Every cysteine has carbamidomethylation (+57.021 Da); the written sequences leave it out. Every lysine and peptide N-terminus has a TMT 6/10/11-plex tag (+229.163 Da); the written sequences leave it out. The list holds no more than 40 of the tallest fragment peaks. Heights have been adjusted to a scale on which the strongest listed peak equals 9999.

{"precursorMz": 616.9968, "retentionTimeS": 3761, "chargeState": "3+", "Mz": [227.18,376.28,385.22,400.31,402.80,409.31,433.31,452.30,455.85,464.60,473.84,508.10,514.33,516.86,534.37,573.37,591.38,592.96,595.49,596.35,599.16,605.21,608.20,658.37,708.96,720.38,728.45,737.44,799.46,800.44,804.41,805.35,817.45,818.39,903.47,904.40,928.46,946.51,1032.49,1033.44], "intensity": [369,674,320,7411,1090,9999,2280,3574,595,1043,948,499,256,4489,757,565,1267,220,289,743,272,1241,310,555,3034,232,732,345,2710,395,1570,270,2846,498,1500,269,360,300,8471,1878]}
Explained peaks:
mz,ion
376.28,y1 +K
433.31,y2 +G
534.37,y3 +T
591.38,y4 +G
720.38,y5 +E
817.45,y6 +P
409.31,y6(2+)
946.51,y7 +E
473.84,y7(2+)
804.41,b5
402.80,b5(2+)
903.47,b6 +V
452.30,b6(2+)
1032.49,b7 +E
516.86,b7(2+)
708.96,b11(2+)
737.44,b12(2+) +G
573.37,y4-H2O
799.46,y6-H2O
400.31,y6-H2O(2+)
928.46,y7-H2O
514.33,y8-H2O(2+)
728.45,b12-H2O(2+)
805.35,b5 isotope
818.39,y6 isotope
904.40,b6 isotope
1033.44,b7 isotope
Plausible peptides:
1. SFPNEVEPEGTGK, probability 99%
Calculated mass: 1847.9671 Da
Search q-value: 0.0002
Source protein: TRAF3-interacting JNK-activating modulator (TRAF3IP3, Q9Y228)

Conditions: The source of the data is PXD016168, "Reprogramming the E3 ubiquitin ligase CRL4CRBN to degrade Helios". Sample: Homo sapiens. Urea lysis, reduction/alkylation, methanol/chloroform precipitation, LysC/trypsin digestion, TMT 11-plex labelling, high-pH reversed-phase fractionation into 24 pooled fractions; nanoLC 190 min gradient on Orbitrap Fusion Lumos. Experimental condition: run type: fraction series; strain: Jurkat; material: cells; health: T-cell acute lymphoblastic leukemia cell line; time: 4 hours; tmt channels: vehicle (DMSO) x3, ALV1 1 µM, ALV2 1 µM; fraction: 1. Digestion of the proteins employed trypsin. Setup: Orbitrap Fusion Lumos, CID. Fragments were measured at unit resolution, so match them within 0.5 m/z.